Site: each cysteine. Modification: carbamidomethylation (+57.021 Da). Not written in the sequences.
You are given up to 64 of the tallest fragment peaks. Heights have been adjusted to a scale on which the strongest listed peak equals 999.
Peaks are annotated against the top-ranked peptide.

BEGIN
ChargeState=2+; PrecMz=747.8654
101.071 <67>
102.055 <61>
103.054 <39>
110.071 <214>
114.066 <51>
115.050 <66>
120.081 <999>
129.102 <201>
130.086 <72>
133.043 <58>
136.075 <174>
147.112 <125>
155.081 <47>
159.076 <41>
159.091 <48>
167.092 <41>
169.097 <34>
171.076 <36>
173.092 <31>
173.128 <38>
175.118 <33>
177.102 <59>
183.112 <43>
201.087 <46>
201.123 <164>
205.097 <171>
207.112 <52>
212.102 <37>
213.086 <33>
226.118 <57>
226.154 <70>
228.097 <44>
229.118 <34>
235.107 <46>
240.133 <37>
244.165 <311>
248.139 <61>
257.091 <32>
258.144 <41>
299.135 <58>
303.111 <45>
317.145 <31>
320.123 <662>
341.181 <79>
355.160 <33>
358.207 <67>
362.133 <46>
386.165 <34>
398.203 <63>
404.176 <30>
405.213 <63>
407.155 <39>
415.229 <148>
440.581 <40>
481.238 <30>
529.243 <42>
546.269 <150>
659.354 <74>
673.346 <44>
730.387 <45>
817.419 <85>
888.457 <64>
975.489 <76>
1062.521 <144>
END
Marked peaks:
  147.112 y1+ +K
  244.165 y2+ +P
  358.207 y3+ +N
  415.229 y4+ +G
  546.269 y5+ +M
  659.354 y6+ +I
  730.387 y7+ +A
  817.419 y8+ +S
  888.457 y9+ +A
  975.489 y10+ +S
  1062.521 y11+ +S
  205.097 b2+ +FG
  320.123 b3+ +D
  129.102 y1-H2O+
  130.086 y1-NH3+
  226.154 y2-H2O+
  341.181 y3-NH3+
  398.203 y4-NH3+
  529.243 y5-NH3+
  177.102 a2+
  159.076 internal-SA
  173.128 internal-LS-CO
  183.112 internal-LS-H2O
  201.123 internal-LS
  212.102 internal-NP
  229.118 internal-DL
  303.111 internal-MGN
  317.145 internal-SASA
  120.081 Imm-F
Sequence: FGDLSSASAIMGNPK [firm]
Mods: none
Precursor mass error: -1.5 ppm
Precursor neutral mass: 1493.716 Da
Cleavage: one end was not made by the enzyme
Residues whose order the peaks leave open: F1-G2

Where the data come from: Taxonomy: Rattus norvegicus. Digested with trypsin.